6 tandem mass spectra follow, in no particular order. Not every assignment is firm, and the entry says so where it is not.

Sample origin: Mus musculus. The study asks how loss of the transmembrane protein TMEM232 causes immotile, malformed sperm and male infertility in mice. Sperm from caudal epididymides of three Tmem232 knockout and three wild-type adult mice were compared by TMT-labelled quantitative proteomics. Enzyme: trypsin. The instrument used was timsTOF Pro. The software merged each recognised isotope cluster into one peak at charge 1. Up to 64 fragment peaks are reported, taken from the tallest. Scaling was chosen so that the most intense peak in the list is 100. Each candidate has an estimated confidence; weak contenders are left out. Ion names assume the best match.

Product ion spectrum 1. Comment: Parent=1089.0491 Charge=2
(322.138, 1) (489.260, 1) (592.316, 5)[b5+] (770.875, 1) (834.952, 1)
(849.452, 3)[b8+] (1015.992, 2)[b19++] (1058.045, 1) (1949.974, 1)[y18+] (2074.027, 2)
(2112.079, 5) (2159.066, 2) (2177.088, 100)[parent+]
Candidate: NLHNITGVLM[Oxidation]TDSDFVSAVK 60%

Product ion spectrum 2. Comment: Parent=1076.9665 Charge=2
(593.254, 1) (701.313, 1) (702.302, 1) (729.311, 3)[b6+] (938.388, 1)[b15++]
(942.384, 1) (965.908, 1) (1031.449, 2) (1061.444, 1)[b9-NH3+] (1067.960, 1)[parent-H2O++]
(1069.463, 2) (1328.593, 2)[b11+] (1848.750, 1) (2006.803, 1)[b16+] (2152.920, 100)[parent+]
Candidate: FIGNC[Carbamidomethyl]HPDHLHC[Carbamidomethyl]C[Carbamidomethyl]INMK 90%
Precursor error: -1.8 ppm; Matched intensity: 91%; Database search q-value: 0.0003; From protein: Beta-defensin 11 (Defb11, Q8R2I7); Protein's organism: Mus musculus

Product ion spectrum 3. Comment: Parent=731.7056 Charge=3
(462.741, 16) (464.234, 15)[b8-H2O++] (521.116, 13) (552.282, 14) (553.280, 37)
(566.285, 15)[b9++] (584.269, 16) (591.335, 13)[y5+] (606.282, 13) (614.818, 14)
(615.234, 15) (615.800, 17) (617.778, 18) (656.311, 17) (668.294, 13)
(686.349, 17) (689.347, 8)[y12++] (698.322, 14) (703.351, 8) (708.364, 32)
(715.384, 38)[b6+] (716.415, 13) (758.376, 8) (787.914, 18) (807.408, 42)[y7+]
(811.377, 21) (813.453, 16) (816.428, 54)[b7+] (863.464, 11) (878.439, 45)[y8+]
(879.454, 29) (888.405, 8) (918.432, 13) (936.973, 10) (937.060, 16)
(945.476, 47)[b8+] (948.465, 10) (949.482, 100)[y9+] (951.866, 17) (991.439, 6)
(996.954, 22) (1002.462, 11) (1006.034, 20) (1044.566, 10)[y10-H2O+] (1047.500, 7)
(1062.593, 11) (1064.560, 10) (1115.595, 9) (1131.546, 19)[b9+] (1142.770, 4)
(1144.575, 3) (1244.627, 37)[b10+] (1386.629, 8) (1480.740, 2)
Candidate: KEMNVLTEWLAATDTELTK 90%
Precursor error: -3.9 ppm; Matched intensity: 43%; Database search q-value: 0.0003; From protein: Dystrophin (Dmd, P11531); Protein's organism: Mus musculus

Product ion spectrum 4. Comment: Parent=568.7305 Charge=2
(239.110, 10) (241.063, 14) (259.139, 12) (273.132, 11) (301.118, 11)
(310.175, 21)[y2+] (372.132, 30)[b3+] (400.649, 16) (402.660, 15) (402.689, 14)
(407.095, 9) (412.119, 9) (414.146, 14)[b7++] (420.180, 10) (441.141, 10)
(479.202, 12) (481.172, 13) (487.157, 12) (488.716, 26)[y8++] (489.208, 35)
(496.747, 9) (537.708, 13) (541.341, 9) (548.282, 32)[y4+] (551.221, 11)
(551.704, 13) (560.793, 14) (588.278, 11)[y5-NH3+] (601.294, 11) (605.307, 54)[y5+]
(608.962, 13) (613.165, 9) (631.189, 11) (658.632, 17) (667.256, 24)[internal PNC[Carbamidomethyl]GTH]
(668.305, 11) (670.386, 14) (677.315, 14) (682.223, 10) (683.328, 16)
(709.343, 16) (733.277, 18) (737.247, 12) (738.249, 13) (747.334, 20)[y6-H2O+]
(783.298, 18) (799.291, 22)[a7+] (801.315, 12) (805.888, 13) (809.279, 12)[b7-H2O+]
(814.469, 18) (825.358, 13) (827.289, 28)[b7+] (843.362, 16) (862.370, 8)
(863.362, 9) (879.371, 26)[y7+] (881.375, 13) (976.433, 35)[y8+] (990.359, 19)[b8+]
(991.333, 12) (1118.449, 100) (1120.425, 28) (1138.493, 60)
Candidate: C[Carbamidomethyl]PNC[Carbamidomethyl]GTHYK 99%
Precursor error: -6.6 ppm; Matched intensity: 32%; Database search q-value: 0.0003

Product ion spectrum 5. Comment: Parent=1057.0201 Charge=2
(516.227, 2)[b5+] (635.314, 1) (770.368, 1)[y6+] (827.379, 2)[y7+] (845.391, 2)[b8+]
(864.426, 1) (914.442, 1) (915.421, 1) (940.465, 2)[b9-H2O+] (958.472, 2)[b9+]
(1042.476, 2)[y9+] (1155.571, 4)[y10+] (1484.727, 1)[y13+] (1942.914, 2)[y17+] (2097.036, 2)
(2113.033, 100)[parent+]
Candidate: AVSEEIESILQSGHLDEEK 90%
Precursor error: +1.6 ppm; Matched intensity: 94%; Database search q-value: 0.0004; From protein: Secernin-3 (Scrn3, Q3TMH2); Protein's organism: Mus musculus

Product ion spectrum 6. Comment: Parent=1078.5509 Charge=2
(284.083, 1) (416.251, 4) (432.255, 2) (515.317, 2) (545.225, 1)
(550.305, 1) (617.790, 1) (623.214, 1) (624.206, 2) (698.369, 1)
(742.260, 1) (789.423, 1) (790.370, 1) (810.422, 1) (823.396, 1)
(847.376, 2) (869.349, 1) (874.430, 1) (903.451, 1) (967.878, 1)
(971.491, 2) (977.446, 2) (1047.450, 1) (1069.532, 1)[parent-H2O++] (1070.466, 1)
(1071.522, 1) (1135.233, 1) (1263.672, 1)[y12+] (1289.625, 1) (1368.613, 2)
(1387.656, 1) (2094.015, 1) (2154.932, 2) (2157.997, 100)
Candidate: VVASQSSFSATAEQTIMSALK 60%; alternatively LHTLGDNLLDSRM[Oxidation]EIREK 5%